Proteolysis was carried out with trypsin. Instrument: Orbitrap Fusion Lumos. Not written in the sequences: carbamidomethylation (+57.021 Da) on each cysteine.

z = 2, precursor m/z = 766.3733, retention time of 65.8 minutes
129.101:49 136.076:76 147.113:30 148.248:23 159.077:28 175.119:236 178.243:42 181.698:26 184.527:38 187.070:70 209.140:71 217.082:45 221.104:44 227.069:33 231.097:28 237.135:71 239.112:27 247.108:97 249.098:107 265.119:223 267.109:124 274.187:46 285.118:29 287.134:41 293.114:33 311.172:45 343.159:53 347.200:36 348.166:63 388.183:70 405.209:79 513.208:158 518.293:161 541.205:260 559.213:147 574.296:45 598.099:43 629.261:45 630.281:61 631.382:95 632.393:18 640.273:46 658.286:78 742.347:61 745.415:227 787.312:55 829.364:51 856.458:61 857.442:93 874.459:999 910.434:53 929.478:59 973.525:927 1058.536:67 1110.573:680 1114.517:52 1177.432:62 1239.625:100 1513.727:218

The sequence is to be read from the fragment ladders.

The precursor, m/z 766.3733 with charge state 2+, has neutral mass 1530.732 Da.

From the C-terminus, the y series, with water plus one proton (19.018) as its origin:
y1 175.119: +156.101 = R
y3 405.209: +230.090 = a gap that may be E + T, or M + V (this step gives no order)
y4 518.293: +113.084 = L/I
y5 631.382: +113.089 = L/I
y6 745.415: +114.033 = N
y7 874.459: +129.044 = E
y8 973.525: +99.066 = V
y9 1110.573: +137.048 = H
y10 1239.625: +129.052 = E
Between the last y ion and the whole peptide (MH+): 292.11 = a gap that may be E + Y (this step gives no order)

b series, N-terminal residue first, counted from a proton (1.007):
b2 293.114: +292.107 = a gap that may be E + Y (this step gives no order)
b4 559.213: +266.099 = a gap that may be E + H (this step gives no order)
b5 658.286: +99.073 = V
b6 787.312: +129.026 = E

Partial sequence: {292.107}EHVENLL{230.090}R. L is written for L/I.

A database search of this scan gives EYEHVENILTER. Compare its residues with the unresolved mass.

292.107 Da is EY, whose residues add up to 292.106.
230.090 Da is TE, whose residues add up to 230.090.
Whole peptide: calculated 1530.731 Da, measured 1530.732.

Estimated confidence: 0.99
What each peak is: 175.12 y1 +R, 405.21 y3 +TE, 518.29 y4 +L, 631.38 y5 +I, 745.42 y6 +N, 874.46 y7 +E, 973.53 y8 +V, 1110.57 y9 +H, 1239.63 y10 +E, 293.11 b2 +EY, 559.21 b4 +EH, 658.29 b5 +V, 787.31 b6 +E, 287.13 y2-NH3, 388.18 y3-NH3, 856.46 y7-H2O, 857.44 y7-NH3, 541.21 b4-H2O, 640.27 b5-H2O, 265.12 a2, 209.14 HV-CO internal, 231.10 TE internal, 237.14 HV internal, 239.11 EH-CO internal, 249.10 EH-H2O internal, 267.11 EH internal, 343.16 VEN internal, 136.08 Y immonium